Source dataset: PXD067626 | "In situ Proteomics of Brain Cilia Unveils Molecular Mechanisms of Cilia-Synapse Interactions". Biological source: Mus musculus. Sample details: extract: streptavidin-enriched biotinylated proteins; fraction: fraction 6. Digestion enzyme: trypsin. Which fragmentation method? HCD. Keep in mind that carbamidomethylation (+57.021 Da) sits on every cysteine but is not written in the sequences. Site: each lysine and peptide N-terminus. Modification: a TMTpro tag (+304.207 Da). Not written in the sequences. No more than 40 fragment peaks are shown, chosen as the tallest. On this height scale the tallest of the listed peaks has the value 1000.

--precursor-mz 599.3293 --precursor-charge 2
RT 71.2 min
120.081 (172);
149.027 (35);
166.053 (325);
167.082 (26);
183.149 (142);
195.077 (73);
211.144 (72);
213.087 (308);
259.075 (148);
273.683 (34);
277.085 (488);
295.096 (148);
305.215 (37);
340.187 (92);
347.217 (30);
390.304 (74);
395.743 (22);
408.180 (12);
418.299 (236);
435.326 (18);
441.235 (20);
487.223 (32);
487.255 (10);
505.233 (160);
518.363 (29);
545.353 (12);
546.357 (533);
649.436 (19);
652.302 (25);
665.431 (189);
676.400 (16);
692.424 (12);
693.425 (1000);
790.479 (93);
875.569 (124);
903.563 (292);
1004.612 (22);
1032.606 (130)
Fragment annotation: 166.053 is y(1); 295.096 is y(2); 408.180 is y(3); 505.233 is y(4); 652.302 is y(5); 418.299 is b(1); 546.357 is b(2); 693.425 is b(3); 790.479 is b(4); 903.563 is b(5); 1032.606 is b(6); 277.085 is y(2)-H2O; 441.235 is y(4)-CH4SO; 487.223 is y(4)-H2O; 676.400 is b(3)-NH3; 390.304 is a(1); 518.363 is a(2); 665.431 is a(3); 875.569 is a(5); 1004.612 is a(6); 183.149 is int(PI-CO); 211.144 is int(PI); 340.187 is int(PIE); 487.255 is int(FPIE); 120.081 is immonium F; 305.215 is cleaved tag
Best hit: IQFPIEM[Oxidation] (very strong)
Mods: oxidation on M7; Elemental formula: C49[13C]7H89N9[15N]2O15S; Calculated mass: 1196.6436 Da; Error: +0.4 ppm; Intensity explained: 86%; Bonds covered: 6 of 6; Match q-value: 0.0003; Precursor neutral mass: 1196.644 Da; Termini: one end was not made by the enzyme